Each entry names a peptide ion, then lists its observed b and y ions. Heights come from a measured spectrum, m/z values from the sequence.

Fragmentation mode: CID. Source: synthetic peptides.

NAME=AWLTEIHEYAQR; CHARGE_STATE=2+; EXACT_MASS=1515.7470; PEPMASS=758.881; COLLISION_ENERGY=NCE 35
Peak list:
m/z 258.124 I 15 b2+
m/z 303.178 I 3 y2+
m/z 371.208 I 5 b3+
m/z 374.215 I 8 y3+
m/z 402.193 I 4 y6++
m/z 426.224 I 1 b7++
m/z 458.735 I 4 y7++
m/z 472.255 I 5 b4+
m/z 523.257 I 3 y8++
m/z 537.278 I 31 y4+
m/z 572.277 I 1 b9++
m/z 573.781 I 40 y9++
m/z 601.298 I 10 b5+
m/z 607.796 I 1 b10++
m/z 630.323 I 59 y10++
m/z 666.321 I 40 y5+
m/z 671.825 I 1 b11++
m/z 714.382 I 14 b6+
m/z 723.362 I 11 y11++
m/z 803.379 I 100 y6+
m/z 851.441 I 15 b7+
m/z 916.464 I 50 y7+
m/z 980.484 I 16 b8+
m/z 1045.506 I 31 y8+
m/z 1143.547 I 7 b9+
m/z 1146.554 I 39 y9+
m/z 1214.584 I 5 b10+
m/z 1259.638 I 15 y10+
m/z 1342.643 I 5 b11+
m/z 1445.717 I 1 y11+
END

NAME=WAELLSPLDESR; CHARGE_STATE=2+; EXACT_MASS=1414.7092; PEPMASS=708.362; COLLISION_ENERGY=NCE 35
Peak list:
m/z 258.124 I 6 b2+
m/z 262.151 I 2 y2+
m/z 387.166 I 12 b3+
m/z 391.194 I 3 y3+
m/z 402.198 I 1 y7++
m/z 458.740 I 1 y8++
m/z 500.250 I 16 b4+
m/z 506.221 I 3 y4+
m/z 515.282 I 1 y9++
m/z 579.804 I 2 y10++
m/z 613.334 I 44 b5+
m/z 615.322 I 1 y11++
m/z 619.305 I 1 y5+
m/z 700.366 I 12 b6+
m/z 716.357 I 43 y6+
m/z 797.419 I 1 b7+
m/z 803.389 I 100 y7+
m/z 910.503 I 1 b8+
m/z 916.473 I 35 y8+
m/z 1025.530 I 2 b9+
m/z 1029.557 I 14 y9+
m/z 1154.573 I 2 b10+
m/z 1158.600 I 14 y10+
m/z 1229.637 I 1 y11+
m/z 1241.605 I 1 b11+
END

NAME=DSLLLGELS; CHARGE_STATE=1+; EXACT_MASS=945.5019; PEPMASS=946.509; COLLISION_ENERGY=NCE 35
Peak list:
m/z 316.150 I 1 b3+
m/z 348.177 I 1 y3+
m/z 405.198 I 1 y4+
m/z 429.234 I 3 b4+
m/z 518.282 I 5 y5+
m/z 542.318 I 12 b5+
m/z 599.340 I 3 b6+
m/z 631.366 I 4 y6+
m/z 728.383 I 36 b7+
m/z 744.450 I 2 y7+
m/z 831.482 I 1 y8+
m/z 841.467 I 100 b8+
END

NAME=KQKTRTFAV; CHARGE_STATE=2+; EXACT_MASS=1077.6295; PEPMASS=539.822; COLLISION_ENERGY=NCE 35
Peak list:
m/z 189.123 I 4 y2+
m/z 257.161 I 11 b2+
m/z 297.174 I 1 y5++
m/z 321.706 I 1 b5++
m/z 336.192 I 1 y3+
m/z 347.698 I 1 y6++
m/z 385.256 I 8 b3+
m/z 411.745 I 2 y7++
m/z 437.239 I 12 y4+
m/z 445.764 I 28 b7++
m/z 475.775 I 55 y8++
m/z 481.283 I 74 b8++
m/z 486.303 I 1 b4+
m/z 593.341 I 10 y5+
m/z 642.405 I 6 b5+
m/z 694.388 I 49 y6+
m/z 743.452 I 3 b6+
m/z 822.483 I 100 y7+
m/z 890.521 I 3 b7+
m/z 950.542 I 74 y8+
m/z 961.558 I 4 b8+
END

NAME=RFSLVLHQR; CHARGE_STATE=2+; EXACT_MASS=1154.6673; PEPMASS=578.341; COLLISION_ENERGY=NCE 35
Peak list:
m/z 175.119 I 28 y1+
m/z 277.164 I 31 y4++
m/z 302.184 I 2 b5++
m/z 303.178 I 12 y2+
m/z 304.177 I 9 b2+
m/z 383.240 I 4 y6++
m/z 391.209 I 9 b3+
m/z 426.756 I 4 y7++
m/z 427.256 I 22 b7++
m/z 440.236 I 73 y3+
m/z 491.285 I 65 b8++
m/z 500.290 I 36 y8++
m/z 504.293 I 14 b4+
m/z 553.320 I 28 y4+
m/z 603.361 I 27 b5+
m/z 652.389 I 19 y5+
m/z 716.445 I 63 b6+
m/z 765.473 I 56 y6+
m/z 852.505 I 51 y7+
m/z 853.504 I 87 b7+
m/z 981.563 I 85 b8+
m/z 999.573 I 100 y8+
END

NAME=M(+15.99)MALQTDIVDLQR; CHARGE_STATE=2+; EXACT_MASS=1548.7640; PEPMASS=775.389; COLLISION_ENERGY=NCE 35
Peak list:
m/z 279.083 I 26 b2+
m/z 303.178 I 16 y2+
m/z 350.120 I 58 b3+
m/z 372.224 I 1 y6++
m/z 416.262 I 31 y3+
m/z 463.204 I 28 b4+
m/z 480.261 I 3 y8++
m/z 531.289 I 100 y4+
m/z 544.291 I 1 y9++
m/z 591.263 I 18 b5+
m/z 600.833 I 1 y10++
m/z 630.357 I 61 y5+
m/z 692.311 I 10 b6+
m/z 807.338 I 11 b7+
m/z 858.468 I 38 y7+
m/z 920.422 I 15 b8+
m/z 959.516 I 64 y8+
m/z 1019.490 I 19 b9+
m/z 1087.574 I 50 y9+
m/z 1134.517 I 7 b10+
m/z 1200.658 I 35 y10+
m/z 1247.601 I 8 b11+
m/z 1271.695 I 15 y11+
m/z 1375.660 I 2 b12+
END